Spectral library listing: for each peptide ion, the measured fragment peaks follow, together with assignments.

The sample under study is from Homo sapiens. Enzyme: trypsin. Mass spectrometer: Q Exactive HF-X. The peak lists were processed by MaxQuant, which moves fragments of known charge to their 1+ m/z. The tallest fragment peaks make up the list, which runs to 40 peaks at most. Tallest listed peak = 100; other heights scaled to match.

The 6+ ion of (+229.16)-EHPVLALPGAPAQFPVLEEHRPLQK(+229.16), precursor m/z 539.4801
'120.081' '7.65' = Imm-F,
'155.082' '8.32',
'169.134' '7.62',
'227.103' '6.89',
'230.171' '38.67' = cleaved tag,
'296.125' '7.68',
'297.156' '10.57' = internal PAQ,
'376.277' '8.43' = y1,
'388.241' '7.67',
'427.288' '26.29',
'431.283' '6.81',
'445.298' '8.04',
'459.278' '79.69',
'475.345' '28.71',
'496.273' '17.02' = b2,
'556.331' '13.55',
'558.383' '5.72',
'562.378' '86.33',
'664.400' '39.97' = a4,
'675.462' '43.53',
'685.374' '25.88',
'692.395' '20.34' = b4,
'714.474' '7.37' = y4,
'754.395' '24.33',
'772.407' '13.93',
'805.479' '27.49' = b5,
'811.417' '38.67',
'829.428' '100.00',
'876.517' '44.19' = b6,
'914.517' '8.48',
'942.512' '26.15',
'1007.631' '13.23' = y6,
'1078.731' '12.32',
'1136.677' '6.04' = y7,
'1265.720' '15.06' = y8,
'1378.804' '21.00' = y9,
'1477.874' '5.76' = y10,
'1574.926' '23.65' = y11,
'1617.945' '8.35',
'1721.995' '7.17' = y12
Probability correct: 0.99

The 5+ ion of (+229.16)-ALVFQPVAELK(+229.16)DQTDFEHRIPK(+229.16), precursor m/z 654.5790
'101.071' '13.78' = Imm-Q,
'110.072' '6.17' = Imm-H,
'120.081' '88.18' = Imm-F,
'136.076' '5.59',
'165.103' '6.76',
'169.134' '19.92' = internal PV-CO,
'197.129' '8.36' = internal PV,
'230.171' '22.30' = cleaved tag,
'268.166' '4.45' = internal PVA,
'276.136' '10.02' = internal FQ,
'301.208' '15.67' = b1,
'376.277' '7.83' = y1,
'386.297' '5.66' = a2,
'414.293' '45.73' = b2,
'443.283' '6.23',
'473.330' '19.58' = y2,
'485.366' '8.40' = a3,
'513.361' '100.00' = b3,
'590.352' '6.60',
'660.430' '39.65' = b4,
'677.457' '5.85',
'788.490' '21.33' = b5,
'879.575' '28.17' = y5,
'1155.687' '35.03' = y7,
'1371.762' '6.08' = y9,
'1418.711' '11.39',
'1482.799' '4.86' = y10-NH3,
'1499.822' '11.65' = y10,
'1614.846' '7.58' = y11,
'1972.108' '9.94' = y12,
'2085.194' '14.64' = y13,
'2128.148' '7.64',
'2131.155' '4.94',
'2214.235' '12.74' = y14,
'2285.273' '58.69' = y15,
'2324.270' '17.44',
'2384.341' '16.30' = y16,
'2464.374' '7.96' = y17-NH3,
'2481.394' '74.07' = y17,
'2592.428' '7.88' = y18-NH3
Probability correct: 0.99

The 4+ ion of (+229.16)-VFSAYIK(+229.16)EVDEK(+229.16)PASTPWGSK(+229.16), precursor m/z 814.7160
'110.072' '15.83',
'120.081' '15.67' = Imm-F,
'136.076' '13.52' = Imm-Y,
'173.150' '6.59',
'175.119' '19.11',
'176.160' '6.07',
'188.160' '5.42',
'230.171' '100.00' = cleaved tag,
'301.245' '14.86' = a1,
'329.240' '20.02' = b1,
'361.221' '25.93',
'376.277' '18.53' = y1,
'385.257' '7.78',
'463.309' '6.44' = y2,
'473.330' '8.47',
'476.308' '6.40' = b2,
'520.331' '20.55' = y3,
'634.380' '6.38' = b4,
'706.410' '9.61' = y4,
'803.464' '5.50' = y5,
'1159.634' '14.28' = y9,
'1396.829' '8.60' = b8,
'1610.925' '28.96' = b10,
'1645.936' '11.10' = y11,
'1941.101' '9.74',
'2097.225' '13.30' = b12,
'2266.320' '6.13',
'2325.356' '6.03',
'2353.351' '9.55',
'2407.376' '22.02',
'2426.401' '9.42',
'2454.399' '7.44',
'2667.620' '5.83',
'2928.622' '5.91',
'2945.613' '6.13',
'3099.731' '52.16',
'3189.511' '5.59',
'3212.838' '19.67',
'3238.849' '6.08',
'3256.853' '87.72'
Probability correct: 0.99

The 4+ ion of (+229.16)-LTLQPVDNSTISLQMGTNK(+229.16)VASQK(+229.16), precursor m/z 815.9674
'101.071' '7.48' = Imm-Q,
'136.076' '6.04',
'169.134' '16.46' = internal PV-CO,
'173.150' '4.78',
'175.119' '11.53',
'197.129' '5.32' = internal PV,
'230.171' '47.44' = cleaved tag,
'312.156' '15.06' = internal PVD,
'331.219' '11.15',
'343.255' '6.02' = b1,
'376.276' '10.49' = y1,
'426.199' '6.65' = internal PVDN,
'444.303' '19.20' = b2,
'515.340' '5.54',
'557.387' '18.99' = b3,
'574.414' '5.86',
'580.329' '5.26',
'591.368' '8.09' = y3,
'657.451' '6.60' = a4,
'662.405' '12.02' = y4,
'685.446' '69.92' = b4,
'709.373' '14.17',
'759.429' '7.64',
'881.568' '10.88' = b6,
'996.596' '7.39' = b7,
'1197.669' '5.48' = b9,
'1390.845' '22.27' = y9,
'1521.881' '21.20' = y10,
'1632.921' '6.98' = y11-NH3,
'1649.944' '14.88' = y11,
'1686.939' '14.67',
'1736.997' '11.44',
'1763.029' '5.77' = y12,
'1850.061' '18.57' = y13,
'1963.150' '5.80' = y14,
'2002.073' '5.30',
'2288.235' '14.75',
'2291.243' '14.51',
'2427.346' '5.78',
'2445.361' '100.00'
Probability correct: 0.99

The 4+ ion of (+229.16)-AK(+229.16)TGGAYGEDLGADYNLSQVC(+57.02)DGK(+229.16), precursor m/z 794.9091
'101.071' '3.69' = Imm-Q,
'136.076' '30.91' = Imm-Y,
'200.140' '4.57' = internal NL-CO,
'216.099' '6.60' = internal SQ,
'228.135' '3.46' = internal NL,
'230.171' '13.87' = cleaved tag,
'244.094' '3.66' = internal GAD,
'251.104' '6.52' = internal DY-CO,
'278.114' '5.42' = internal YN,
'279.099' '2.54' = internal DY,
'376.277' '5.38' = y1,
'433.299' '35.50' = y2,
'548.326' '16.31' = y3,
'690.347' '2.95' = y4-H2O,
'708.357' '40.62' = y4,
'807.425' '16.09' = y5,
'873.559' '2.52' = b5,
'916.601' '2.98' = a6,
'917.474' '2.78' = y6-H2O,
'918.460' '3.53' = y6-NH3,
'935.485' '4.43' = y6,
'944.596' '11.41' = b6,
'1022.020' '7.78',
'1022.518' '16.91' = y7,
'1079.665' '2.94' = a7,
'1107.660' '15.49' = b7,
'1164.681' '8.54' = b8,
'1265.730' '2.99' = a9,
'1293.724' '16.28' = b9,
'1390.741' '4.81' = b10-H2O,
'1408.752' '100.00' = b10,
'1521.837' '25.98' = b11,
'1560.848' '3.60' = b12-H2O,
'1578.858' '35.60' = b12,
'1649.896' '16.53' = b13,
'1746.912' '5.81' = b14-H2O,
'1764.923' '76.56' = b14,
'1899.989' '3.74' = a15,
'1927.987' '6.66' = b15,
'2155.114' '8.58' = b17
Probability correct: 0.99